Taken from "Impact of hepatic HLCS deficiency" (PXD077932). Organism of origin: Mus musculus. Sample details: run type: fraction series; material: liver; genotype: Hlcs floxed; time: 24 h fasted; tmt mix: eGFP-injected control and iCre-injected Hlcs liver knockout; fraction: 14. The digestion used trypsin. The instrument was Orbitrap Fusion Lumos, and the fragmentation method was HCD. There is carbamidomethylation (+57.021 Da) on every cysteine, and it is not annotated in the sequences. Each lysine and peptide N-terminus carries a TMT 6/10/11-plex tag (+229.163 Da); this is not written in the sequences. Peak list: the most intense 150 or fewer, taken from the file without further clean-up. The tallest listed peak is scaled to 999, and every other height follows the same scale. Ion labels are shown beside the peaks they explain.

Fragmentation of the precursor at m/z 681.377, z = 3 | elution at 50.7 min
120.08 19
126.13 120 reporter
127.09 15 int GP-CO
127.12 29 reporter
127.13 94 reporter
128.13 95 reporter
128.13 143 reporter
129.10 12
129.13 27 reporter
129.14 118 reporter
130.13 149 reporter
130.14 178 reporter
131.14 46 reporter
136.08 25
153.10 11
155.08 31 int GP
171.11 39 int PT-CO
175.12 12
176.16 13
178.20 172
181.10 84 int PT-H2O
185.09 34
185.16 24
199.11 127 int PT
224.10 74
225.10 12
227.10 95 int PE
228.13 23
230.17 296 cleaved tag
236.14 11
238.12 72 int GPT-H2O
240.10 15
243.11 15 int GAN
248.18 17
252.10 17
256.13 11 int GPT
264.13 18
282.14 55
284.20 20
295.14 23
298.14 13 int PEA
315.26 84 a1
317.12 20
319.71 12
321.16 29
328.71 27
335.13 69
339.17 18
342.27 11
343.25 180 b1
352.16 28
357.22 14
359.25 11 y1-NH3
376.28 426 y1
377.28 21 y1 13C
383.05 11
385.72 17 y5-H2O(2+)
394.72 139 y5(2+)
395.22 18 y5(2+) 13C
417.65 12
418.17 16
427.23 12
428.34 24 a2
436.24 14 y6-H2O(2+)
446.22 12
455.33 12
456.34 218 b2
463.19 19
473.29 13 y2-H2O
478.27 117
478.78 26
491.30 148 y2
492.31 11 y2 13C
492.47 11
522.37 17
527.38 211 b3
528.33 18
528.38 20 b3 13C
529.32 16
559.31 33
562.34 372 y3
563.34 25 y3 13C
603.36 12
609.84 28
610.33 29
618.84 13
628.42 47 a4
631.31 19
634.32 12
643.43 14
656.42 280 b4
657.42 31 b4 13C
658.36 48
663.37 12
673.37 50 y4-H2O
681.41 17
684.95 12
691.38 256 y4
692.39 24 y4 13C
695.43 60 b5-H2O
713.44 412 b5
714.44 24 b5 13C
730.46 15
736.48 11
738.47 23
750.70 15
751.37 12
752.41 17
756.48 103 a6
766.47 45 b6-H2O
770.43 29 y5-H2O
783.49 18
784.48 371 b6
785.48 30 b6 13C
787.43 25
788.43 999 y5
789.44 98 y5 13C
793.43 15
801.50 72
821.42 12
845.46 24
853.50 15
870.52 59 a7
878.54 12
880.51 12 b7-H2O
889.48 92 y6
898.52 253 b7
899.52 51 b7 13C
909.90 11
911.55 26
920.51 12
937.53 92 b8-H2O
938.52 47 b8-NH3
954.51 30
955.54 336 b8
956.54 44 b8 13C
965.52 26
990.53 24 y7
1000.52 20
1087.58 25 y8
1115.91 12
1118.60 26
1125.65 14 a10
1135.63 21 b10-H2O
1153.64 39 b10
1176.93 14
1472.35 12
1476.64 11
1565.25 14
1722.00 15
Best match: IIAEGANGPTTPEADK
Match probability: 99%
Mods: only the fixed ones; Chemical formula: C83[13C]8H150N20[15N]2O30; Matched intensity: 80%; Backbone bonds with an ion: 15 of 15; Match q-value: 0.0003; Protein match: Glutamate dehydrogenase 1, mitochondrial (Glud1, P26443); Protein positions: 400-415; Taxon: Mus musculus; Measured neutral mass: 2041.109 Da; Order not shown by the fragments: none